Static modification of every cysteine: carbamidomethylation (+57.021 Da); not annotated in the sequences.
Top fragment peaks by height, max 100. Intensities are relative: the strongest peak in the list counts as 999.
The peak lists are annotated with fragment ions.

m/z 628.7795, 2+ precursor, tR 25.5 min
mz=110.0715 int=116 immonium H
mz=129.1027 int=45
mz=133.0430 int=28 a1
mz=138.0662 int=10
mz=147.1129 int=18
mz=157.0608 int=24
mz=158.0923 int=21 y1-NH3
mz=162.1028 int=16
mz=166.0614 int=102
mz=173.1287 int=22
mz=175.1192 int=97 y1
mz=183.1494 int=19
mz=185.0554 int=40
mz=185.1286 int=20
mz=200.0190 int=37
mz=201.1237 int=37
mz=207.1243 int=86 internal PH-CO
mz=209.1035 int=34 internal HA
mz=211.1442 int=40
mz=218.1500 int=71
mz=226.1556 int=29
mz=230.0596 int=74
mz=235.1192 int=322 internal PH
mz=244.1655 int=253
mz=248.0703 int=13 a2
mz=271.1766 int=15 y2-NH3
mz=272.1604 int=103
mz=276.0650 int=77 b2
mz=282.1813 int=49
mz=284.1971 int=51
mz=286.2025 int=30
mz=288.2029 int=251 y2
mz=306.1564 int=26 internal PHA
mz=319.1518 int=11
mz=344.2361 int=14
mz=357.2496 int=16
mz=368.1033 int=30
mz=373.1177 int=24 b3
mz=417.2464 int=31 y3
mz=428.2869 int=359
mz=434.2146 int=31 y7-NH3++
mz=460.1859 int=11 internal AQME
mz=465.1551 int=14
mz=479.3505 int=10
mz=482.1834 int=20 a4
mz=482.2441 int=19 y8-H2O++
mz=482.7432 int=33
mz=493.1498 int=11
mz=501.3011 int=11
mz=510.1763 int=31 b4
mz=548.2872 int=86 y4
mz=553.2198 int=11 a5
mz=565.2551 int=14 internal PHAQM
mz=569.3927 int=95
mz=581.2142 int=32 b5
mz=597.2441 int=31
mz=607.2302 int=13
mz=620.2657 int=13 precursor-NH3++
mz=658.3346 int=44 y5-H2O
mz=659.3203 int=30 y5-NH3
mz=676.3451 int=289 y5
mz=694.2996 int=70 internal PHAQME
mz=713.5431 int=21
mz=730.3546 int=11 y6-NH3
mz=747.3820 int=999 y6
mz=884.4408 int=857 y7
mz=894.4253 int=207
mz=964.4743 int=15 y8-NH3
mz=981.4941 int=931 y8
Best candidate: CDPHAQMEIR
Confidence: 99%
Modifications: only the fixed ones
Elemental formula: C50H81N17O17S2
Calculated mass: 1255.5438 Da
Precursor error: +0.5 ppm
Matched intensity: 70%
Cleavages seen: 8 of 9
Observed mass: 1255.544 Da

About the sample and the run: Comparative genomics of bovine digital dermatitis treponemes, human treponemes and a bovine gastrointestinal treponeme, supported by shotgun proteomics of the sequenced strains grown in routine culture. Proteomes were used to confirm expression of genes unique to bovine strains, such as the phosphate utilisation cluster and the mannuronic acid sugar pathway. Conditions of this sample: organism: Treponema phagedenis; material: cell pellet. The protease here was trypsin. The instrument in this experiment was Q Exactive.